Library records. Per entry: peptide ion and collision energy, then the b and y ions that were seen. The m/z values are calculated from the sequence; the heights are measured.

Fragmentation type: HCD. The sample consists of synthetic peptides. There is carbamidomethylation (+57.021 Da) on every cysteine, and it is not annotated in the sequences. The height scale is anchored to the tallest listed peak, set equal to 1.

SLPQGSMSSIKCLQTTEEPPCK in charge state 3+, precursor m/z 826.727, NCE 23
1139.529 1.00 y20++
501.249 0.78 y4
1026.974 0.56 y18++
889.427 0.44 y15++
961.430 0.33 y8
201.123 0.22 b2
860.382 0.22 y7
759.334 0.11 y6
788.361 0.11 b8
1089.488 0.11 y9
1091.003 0.11 y19++

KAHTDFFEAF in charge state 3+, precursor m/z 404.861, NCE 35
166.086 1.00 y1
700.341 0.18 b6
350.674 0.13 b6++
424.208 0.12 b7++
237.123 0.09 y2
553.273 0.08 b5
847.410 0.07 b7
277.140 0.03 b5++
337.198 0.03 b3
488.730 0.03 b8++
976.452 0.03 b8
200.139 0.01 b2
438.246 0.01 b4

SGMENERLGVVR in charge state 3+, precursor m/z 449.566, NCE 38
536.299 1.00 y9++
175.119 0.74 y1
630.330 0.72 y11++
471.778 0.56 y8++
601.819 0.55 y10++
430.277 0.41 y4
543.361 0.34 y5
350.235 0.23 y6++
145.061 0.22 b2
414.756 0.13 y7++
274.187 0.12 y2
373.256 0.05 y3
276.101 0.03 b3

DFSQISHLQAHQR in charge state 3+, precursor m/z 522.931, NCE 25
652.845 1.00 y11++
545.299 0.17 y9++
488.757 0.16 y8++
609.329 0.12 y10++
263.103 0.11 b2
445.241 0.03 y7++
350.135 0.02 b3
440.236 0.02 y3
639.332 0.02 y5
752.416 0.02 y6
303.178 0.01 y2
478.193 0.01 b4
976.507 0.01 y8

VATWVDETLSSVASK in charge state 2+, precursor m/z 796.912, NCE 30
1036.516 1.00 y10
1135.584 0.79 y11
272.160 0.23 b3
578.314 0.23 y6
171.113 0.21 b2
792.446 0.21 y8
921.489 0.20 y9
1321.663 0.20 y12
305.182 0.17 y3
691.398 0.15 y7
458.240 0.14 b4
491.282 0.11 y5
234.145 0.09 y2
1422.711 0.08 y13
404.250 0.06 y4
147.113 0.04 y1
557.308 0.04 b5
661.335 0.04 y12++
711.859 0.03 y13++
1493.748 0.02 y14

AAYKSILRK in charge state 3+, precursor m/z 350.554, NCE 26
616.414 1.00 y5
489.808 0.65 y8++
454.290 0.54 y7++
372.758 0.35 y6++
416.298 0.22 y3
744.509 0.22 y6
143.081 0.16 b2
529.382 0.13 y4
303.214 0.05 y2
308.711 0.04 y5++
147.113 0.03 y1
521.272 0.03 b5
208.653 0.01 y3++
452.274 0.01 b8++

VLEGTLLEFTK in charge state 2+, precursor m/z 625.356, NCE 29
1037.551 1.00 y9
213.160 0.57 b2
908.509 0.51 y8
637.356 0.18 y5
524.271 0.15 y4
395.229 0.14 y3
1150.635 0.13 y10
750.440 0.12 y6
248.160 0.09 y2
851.487 0.08 y7
342.202 0.07 b3
575.821 0.05 y10++
147.113 0.04 y1
519.279 0.02 y9++
613.356 0.02 b6
399.224 0.01 b4
500.271 0.01 b5

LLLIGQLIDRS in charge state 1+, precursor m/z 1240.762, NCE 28
262.151 1.00 y2
1135.720 0.18 b10
751.508 0.15 b7
638.424 0.11 b6
864.592 0.07 b8
340.259 0.06 b3
979.619 0.05 b9
453.344 0.04 b4
227.175 0.03 b2
377.178 0.03 y3

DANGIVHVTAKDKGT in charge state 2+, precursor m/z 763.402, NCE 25
675.362 1.00 b13++
703.873 0.49 b14++
705.889 0.44 y14++
956.516 0.35 y9
1055.584 0.29 y10
720.389 0.22 y7
358.136 0.21 b4
471.220 0.20 b5
806.416 0.20 b8
305.182 0.18 y3
670.370 0.16 y13++
707.347 0.15 b7
420.209 0.14 y4
819.457 0.13 y8
1221.622 0.12 b12
548.304 0.11 y5
619.341 0.11 y6
570.288 0.10 b6
1106.595 0.09 b11
613.349 0.07 y12++
907.463 0.07 b9
528.296 0.05 y10++
978.500 0.05 b10
187.071 0.03 b2
478.762 0.03 y9++
1225.690 0.03 y12

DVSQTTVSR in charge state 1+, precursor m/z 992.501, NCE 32
877.474 1.00 y8
175.119 0.27 y1
215.103 0.11 b2
262.151 0.11 y2
531.241 0.08 b5
430.193 0.07 b4
778.405 0.07 y7
462.267 0.06 y4
632.289 0.06 b6
361.219 0.05 y3
302.135 0.03 b3